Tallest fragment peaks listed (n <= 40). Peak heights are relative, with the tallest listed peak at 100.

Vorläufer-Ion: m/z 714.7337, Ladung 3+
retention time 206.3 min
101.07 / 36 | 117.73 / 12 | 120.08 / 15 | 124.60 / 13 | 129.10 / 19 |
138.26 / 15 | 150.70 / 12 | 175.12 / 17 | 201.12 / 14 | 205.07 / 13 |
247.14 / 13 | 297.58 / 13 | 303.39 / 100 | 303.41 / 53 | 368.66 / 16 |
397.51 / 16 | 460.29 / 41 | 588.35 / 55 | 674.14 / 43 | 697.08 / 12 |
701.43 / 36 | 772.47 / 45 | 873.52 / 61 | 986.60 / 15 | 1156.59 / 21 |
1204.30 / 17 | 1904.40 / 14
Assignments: 175.12 is y1 +R, 460.29 is y4 +ATI, 588.35 is y5 +Q, 701.43 is y6 +L, 772.47 is y7 +A, 873.52 is y8 +T, 986.60 is y9 +L, 201.12 is b2 +LS, 1156.59 is b10, 101.07 is Imm-Q
Ranking:
- LSQLDQVEKDLTALQATIR (high, 90%)
Mods: none
Formula: C92H160N26O32
Calculated mass: 2141.1692 Da
Error: +4.7 ppm
Bond coverage: 8 of 18
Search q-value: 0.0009
Source protein: ATP synthase subunit O, mitochondrial (ATPsynO, Q24439)
Organism: Drosophila melanogaster
Measured neutral mass: 2141.179 Da
Stretches of unproven order: L1-S2, Q3-D10, A16-I18

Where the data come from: Biological source: Drosophila melanogaster. The peptides come from proteins digested with trypsin. Fragmentation used: HCD.